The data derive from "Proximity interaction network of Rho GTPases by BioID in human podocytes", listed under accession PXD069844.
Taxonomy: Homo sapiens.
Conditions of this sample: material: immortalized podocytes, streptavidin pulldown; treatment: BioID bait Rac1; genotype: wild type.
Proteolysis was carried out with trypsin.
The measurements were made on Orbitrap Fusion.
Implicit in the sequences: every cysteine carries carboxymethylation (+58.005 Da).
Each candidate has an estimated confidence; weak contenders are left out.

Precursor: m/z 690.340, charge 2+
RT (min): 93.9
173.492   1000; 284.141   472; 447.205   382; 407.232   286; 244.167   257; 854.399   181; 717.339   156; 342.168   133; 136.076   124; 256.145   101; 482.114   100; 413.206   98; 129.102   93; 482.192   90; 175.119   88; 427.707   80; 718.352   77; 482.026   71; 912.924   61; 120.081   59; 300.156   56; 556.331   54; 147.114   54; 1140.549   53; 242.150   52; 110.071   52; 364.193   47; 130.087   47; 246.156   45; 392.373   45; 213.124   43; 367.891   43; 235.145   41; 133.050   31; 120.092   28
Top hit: (+42.01)-AVEALHCGLNPR (almost certain)
Calculated mass: 1378.6663 Da; Share of listed intensity explained: 19%; Cleavages seen: 7 of 11; From protein: Sterile alpha motif domain-containing protein 12 (SAMD12, Q8N8I0); Protein positions: 2-13; Order taken from the database: A1-V2, G8-P11
Assignments:
mz,ion
854.399,y7
717.339,y6
342.168,b3
413.206,b4
175.119,y1
427.707,y7^2+
556.331,y5
110.071,imm. H
213.124,b2